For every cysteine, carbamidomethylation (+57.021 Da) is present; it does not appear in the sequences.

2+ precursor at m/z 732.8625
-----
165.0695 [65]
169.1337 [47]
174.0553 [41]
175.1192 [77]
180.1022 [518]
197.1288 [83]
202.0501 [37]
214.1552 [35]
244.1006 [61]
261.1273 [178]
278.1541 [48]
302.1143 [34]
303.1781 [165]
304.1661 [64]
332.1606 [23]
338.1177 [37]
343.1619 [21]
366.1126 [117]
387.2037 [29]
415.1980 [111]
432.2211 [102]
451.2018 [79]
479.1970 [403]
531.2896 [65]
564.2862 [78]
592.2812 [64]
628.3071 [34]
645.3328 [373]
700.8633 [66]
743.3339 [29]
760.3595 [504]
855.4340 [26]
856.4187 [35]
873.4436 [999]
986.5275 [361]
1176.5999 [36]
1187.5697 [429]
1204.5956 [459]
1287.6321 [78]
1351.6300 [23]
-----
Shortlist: not identified
Neutral mass: 1463.710 Da

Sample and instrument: Sample species: Borreliella burgdorferi. Sample conditions: run type: fraction series; strain: B31-5A4; extract: total proteome, high pH reversed-phase fractionation; fraction: fraction 6.